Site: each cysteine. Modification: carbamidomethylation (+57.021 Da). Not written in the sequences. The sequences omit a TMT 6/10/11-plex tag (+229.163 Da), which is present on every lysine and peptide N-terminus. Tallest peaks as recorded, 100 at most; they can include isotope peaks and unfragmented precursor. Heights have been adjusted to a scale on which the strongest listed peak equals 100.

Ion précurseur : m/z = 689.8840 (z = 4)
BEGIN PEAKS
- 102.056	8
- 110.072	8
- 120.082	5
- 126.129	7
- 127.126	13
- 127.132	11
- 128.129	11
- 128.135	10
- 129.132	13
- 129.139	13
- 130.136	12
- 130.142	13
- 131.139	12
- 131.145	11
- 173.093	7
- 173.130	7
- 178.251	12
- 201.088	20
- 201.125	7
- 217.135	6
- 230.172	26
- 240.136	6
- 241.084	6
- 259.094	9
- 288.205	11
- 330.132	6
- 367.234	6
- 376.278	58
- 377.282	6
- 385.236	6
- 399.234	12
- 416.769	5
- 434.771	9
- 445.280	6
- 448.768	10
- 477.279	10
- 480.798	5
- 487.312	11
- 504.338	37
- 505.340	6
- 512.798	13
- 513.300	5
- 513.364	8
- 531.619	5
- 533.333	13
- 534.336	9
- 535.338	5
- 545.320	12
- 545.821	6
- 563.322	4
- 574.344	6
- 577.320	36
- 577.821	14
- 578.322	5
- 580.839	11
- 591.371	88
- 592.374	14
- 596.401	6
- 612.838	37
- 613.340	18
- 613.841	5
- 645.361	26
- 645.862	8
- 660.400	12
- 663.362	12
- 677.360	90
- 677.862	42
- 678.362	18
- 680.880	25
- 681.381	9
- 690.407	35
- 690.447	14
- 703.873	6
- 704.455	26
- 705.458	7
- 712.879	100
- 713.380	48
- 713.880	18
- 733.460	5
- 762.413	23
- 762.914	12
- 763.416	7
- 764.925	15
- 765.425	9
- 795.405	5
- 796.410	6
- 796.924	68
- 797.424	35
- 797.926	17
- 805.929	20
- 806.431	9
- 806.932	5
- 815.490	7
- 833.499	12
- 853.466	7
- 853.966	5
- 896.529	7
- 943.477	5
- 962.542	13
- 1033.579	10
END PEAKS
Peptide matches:
- IAVM[Oxidation]HVGAEAEAVSIAEELSQK | secure, 99%
Formula: C114[13C]8H204N28[15N]2O39S | Monoisotopic mass: 2755.4832 Da | Error: +8.6 ppm | Matched intensity: 80% | Bonds covered: 19 of 21 | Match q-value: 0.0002 | Protein: DegV family protein (Dhaf_2801, B8FXA6) | Residues: 230-251 | Precursor neutral mass: 2755.507 Da
Matched peaks: {"102.06": "imm(E)", "110.07": "imm(H)", "126.13": "reporter", "127.13": "reporter", "127.13": "reporter", "128.13": "reporter", "128.14": "reporter", "129.13": "reporter", "129.14": "reporter", "130.14": "reporter", "130.14": "reporter", "131.14": "reporter", "131.15": "reporter", "173.09": "AE-CO internal", "173.13": "SI-CO internal", "201.09": "AE internal", "201.13": "SI internal", "230.17": "intact tag", "241.08": "EE-H2O internal", "259.09": "EE internal", "330.13": "EAE internal", "376.28": "y1", "377.28": "y1 iso1", "399.23": "b5++", "448.77": "b6++", "477.28": "b7++", "487.31": "y2-NH3", "504.34": "y2", "505.34": "y2 iso1", "512.80": "b8++", "513.30": "b8++ iso1", "513.36": "b3", "574.34": "y3-NH3", "577.32": "b9++", "577.82": "b9++ iso1", "578.32": "b9++ iso2", "591.37": "y3", "592.37": "y3 iso1", "596.40": "b4-CH4SO", "612.84": "b10++", "613.34": "b10++ iso1", "613.84": "b10++ iso2", "660.40": "b4", "677.36": "b11++", "677.86": "b11++ iso1", "678.36": "b11++ iso2", "703.87": "b12-H2O++", "704.46": "y4", "705.46": "y4 iso1", "712.88": "b12++", "713.38": "b12++ iso1", "713.88": "b12++ iso2", "733.46": "b5-CH4SO", "762.41": "b13++", "762.91": "b13++ iso1", "763.42": "b13++ iso2", "796.92": "b14-H2O++", "797.42": "b14-H2O++ iso1", "797.93": "b14-H2O++ iso2", "805.93": "b14++", "806.43": "b14++ iso1", "806.93": "b14++ iso2", "815.49": "y5-H2O", "833.50": "y5", "853.47": "b15-H2O++", "853.97": "b15-H2O++ iso1", "896.53": "b6", "962.54": "y6", "1033.58": "y7"}

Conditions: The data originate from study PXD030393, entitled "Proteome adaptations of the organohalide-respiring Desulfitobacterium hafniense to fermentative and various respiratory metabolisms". Sample origin: Desulfitobacterium hafniense DCB-2. Conditions of this sample: strain: DCB-2; material: cells; extract: OFF-Gel peptide fraction; fraction: 02. Protease used: trypsin. Tandem mass spectra were obtained on Orbitrap Fusion Lumos by means of HCD fragmentation.